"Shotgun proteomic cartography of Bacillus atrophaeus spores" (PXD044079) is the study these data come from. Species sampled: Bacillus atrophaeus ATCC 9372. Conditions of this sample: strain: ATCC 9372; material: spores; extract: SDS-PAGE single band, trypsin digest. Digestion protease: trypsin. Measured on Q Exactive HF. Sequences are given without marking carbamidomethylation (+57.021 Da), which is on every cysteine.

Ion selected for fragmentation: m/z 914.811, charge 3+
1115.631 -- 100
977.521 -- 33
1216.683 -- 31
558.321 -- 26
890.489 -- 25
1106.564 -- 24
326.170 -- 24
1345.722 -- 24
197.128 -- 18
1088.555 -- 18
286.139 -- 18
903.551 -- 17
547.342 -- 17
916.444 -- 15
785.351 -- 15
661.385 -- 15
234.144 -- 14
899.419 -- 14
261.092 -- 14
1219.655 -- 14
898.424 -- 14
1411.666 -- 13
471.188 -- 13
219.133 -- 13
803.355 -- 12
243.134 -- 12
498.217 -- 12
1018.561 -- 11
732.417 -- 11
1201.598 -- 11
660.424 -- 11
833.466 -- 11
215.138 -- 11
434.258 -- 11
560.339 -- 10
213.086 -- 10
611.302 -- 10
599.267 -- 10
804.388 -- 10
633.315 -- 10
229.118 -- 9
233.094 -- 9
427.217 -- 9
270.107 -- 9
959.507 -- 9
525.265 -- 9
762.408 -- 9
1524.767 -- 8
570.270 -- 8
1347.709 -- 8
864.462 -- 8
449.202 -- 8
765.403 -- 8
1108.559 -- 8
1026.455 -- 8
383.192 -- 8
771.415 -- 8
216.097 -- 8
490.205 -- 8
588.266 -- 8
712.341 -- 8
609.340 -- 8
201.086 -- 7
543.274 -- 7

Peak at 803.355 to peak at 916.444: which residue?
The observed gap, 113.089, agrees with the residue mass of leucine or isoleucine (L/I), 113.084.

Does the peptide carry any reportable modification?
No, none to report.

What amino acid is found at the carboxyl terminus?
Lysine, K.

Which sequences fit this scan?
EMIDVNTIIGDPVETPDGSVILTVSK
Chance of being right: 0.99

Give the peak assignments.
234.144 [y2], 434.258 [y4], 547.342 [y5], 660.424 [y6], 903.551 [y9], 1018.561 [y10], 1115.631 [y11], 558.321 [y11(2+)], 1216.683 [y12], 1345.722 [y13], 771.415 [y15(2+)], 261.092 [b2], 588.266 [b5], 803.355 [b7], 916.444 [b8], 1201.598 [b11], 762.408 [y15-H2O(2+)], 471.188 [b4-H2O], 570.270 [b5-H2O], 785.351 [b7-H2O], 898.424 [b8-H2O], 899.419 [b8-NH3], 233.094 [a2], 197.128 [int. PV], 213.086 [int. DP], 215.138 [int. TI], 216.097 [int. NT], 229.118 [int. ID], 270.107 [int. GDP], 326.170 [int. PVE], 383.192 [int. IGDP], 427.217 [int. PVET]
Probably mixed in: GIDYLAQGTLYTDIIESGTATAQTIK (3+), giving 286.139 [b3], 449.202 [b4], 560.339 [y5], 661.385 [y6], 833.466 [y8], 890.489 [y9], 977.521 [y10], 1106.564 [y11], 1219.655 [y12], 1411.666 [b13]